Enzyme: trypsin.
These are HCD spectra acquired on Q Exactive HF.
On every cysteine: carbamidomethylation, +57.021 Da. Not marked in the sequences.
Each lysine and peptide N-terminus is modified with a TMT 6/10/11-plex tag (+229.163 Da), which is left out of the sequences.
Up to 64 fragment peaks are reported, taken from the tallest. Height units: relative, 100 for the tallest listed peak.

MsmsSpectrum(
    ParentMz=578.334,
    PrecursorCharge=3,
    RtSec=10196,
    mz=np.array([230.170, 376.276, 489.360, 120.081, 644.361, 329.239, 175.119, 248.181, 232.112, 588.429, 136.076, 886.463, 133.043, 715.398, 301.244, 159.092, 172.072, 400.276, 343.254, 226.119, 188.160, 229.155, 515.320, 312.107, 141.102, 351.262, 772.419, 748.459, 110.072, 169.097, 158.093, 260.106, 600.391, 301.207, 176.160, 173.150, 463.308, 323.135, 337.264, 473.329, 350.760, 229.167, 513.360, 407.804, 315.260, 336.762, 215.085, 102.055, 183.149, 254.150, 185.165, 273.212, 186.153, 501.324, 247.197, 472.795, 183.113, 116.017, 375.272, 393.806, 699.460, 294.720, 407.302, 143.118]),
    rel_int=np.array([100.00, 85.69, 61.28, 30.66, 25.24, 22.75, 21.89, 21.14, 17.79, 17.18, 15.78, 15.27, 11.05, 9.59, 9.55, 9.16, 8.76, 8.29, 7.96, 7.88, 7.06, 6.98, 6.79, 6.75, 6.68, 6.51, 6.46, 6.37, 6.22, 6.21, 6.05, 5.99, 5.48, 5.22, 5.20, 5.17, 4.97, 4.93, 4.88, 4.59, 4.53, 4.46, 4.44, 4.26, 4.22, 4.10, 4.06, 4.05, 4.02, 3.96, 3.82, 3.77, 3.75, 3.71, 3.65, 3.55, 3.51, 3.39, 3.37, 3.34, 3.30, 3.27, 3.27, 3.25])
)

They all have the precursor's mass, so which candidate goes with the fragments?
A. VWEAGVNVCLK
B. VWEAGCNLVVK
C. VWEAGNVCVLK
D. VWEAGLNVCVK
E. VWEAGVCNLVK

It is C, VWEAGNVCVLK. The b and y ions that match come to 8 for A, 6 for B, 11 for C, 6 for D and 8 for E.

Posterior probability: 99%
Fragment annotation: immonium E = 102.055, immonium C(cam) = 133.043, immonium W = 159.092, cleaved tag = 230.170, y(3)^2 = 294.720, a(1) = 301.244, b(1) = 329.239, y(1) = 376.276, y(2) = 489.360, b(2) = 515.320, y(3) = 588.429, b(3) = 644.361, b(4) = 715.398, y(4) = 748.459, b(5) = 772.419, b(6) = 886.463